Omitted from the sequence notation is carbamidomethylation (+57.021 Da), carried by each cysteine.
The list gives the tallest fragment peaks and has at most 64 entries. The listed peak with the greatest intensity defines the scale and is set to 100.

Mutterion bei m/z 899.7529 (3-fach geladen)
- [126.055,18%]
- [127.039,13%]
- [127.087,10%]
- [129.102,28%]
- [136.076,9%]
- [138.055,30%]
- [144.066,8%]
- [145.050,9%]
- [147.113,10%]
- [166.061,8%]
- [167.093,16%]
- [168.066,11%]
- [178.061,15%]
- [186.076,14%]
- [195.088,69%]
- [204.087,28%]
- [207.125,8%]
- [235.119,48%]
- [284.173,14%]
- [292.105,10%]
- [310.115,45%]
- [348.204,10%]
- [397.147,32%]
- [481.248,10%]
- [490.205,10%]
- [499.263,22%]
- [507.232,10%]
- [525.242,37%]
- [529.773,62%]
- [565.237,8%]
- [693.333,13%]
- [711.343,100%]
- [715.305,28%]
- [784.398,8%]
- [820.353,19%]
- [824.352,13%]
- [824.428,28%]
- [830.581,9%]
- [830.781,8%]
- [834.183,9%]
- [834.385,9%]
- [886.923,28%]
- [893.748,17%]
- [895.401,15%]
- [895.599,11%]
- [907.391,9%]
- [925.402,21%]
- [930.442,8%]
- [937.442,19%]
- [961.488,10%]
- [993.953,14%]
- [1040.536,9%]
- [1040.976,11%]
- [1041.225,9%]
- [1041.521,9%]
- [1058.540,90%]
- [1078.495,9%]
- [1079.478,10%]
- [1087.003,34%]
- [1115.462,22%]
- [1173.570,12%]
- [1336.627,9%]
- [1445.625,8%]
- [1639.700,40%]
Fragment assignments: 129.10: y(1)-H2O, 136.08: immonium Y, 147.11: y(1), 167.09: a(2), 195.09: b(2), 207.13: int PH-CO, 235.12: int PH, 284.17: y(2), 292.11: b(3)-H2O, 310.12: b(3), 348.20: int PHL, 397.15: b(4), 481.25: y(8)(2+), 499.26: y(4), 507.23: b(5)-H2O, 525.24: b(5), 529.77: y(9)(2+), 565.24: int PDNTH, 693.33: y(6)-H2O, 711.34: y(6), 820.35: b(16)(2+), 824.35: b(8), 824.43: y(7), 886.92: y(16)(2+), 893.75: p-H2O(3+), 907.39: b(9)-H2O, 925.40: b(9), 937.44: y(17)(2+), 961.49: y(8), 993.95: b(19)(2+), 1040.54: y(9)-H2O, 1041.52: y(9)-NH3, 1058.54: y(9), 1078.50: y(20)-NH3(2+), 1079.48: b(11), 1087.00: y(20)(2+), 1173.57: y(10), 1336.63: y(11), 1639.70: b(16)
Best hit: GHDSKPSDTPGPNAYDPHLPDNTHK (0.99)
Precursor mass error: +5.7 ppm; Explained intensity: 75%; Cleavages seen: 16 of 24

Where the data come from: Sample organism: Bombyx mori. Digestion: trypsin. Precursors were fragmented using HCD; instrument: Q Exactive HF.